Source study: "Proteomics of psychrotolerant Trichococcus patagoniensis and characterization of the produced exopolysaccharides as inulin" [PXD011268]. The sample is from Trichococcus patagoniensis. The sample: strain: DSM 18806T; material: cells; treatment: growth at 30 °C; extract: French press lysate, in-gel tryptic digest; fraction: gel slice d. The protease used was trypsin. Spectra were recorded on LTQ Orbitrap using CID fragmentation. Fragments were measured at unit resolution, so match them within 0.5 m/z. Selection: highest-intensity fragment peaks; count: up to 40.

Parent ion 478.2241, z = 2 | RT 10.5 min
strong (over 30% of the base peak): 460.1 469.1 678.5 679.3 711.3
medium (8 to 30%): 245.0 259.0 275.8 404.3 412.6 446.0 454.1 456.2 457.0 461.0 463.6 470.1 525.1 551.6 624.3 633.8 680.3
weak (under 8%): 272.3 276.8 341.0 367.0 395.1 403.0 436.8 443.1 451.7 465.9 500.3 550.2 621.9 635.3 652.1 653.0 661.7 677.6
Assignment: DESVAYGSK, secure
Mods: none
Formula: C40H62N10O17
Precursor error: +4.4 ppm
Matched intensity: 30%
Backbone bonds with an ion: 4 of 8
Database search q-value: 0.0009
Organism: Trichococcus patagoniensis
Identified fragments: 469.1 -> parent-H2O++, 711.3 -> y7, 624.3 -> y6, 245.0 -> b2, 525.1 -> y5, 454.1 -> y4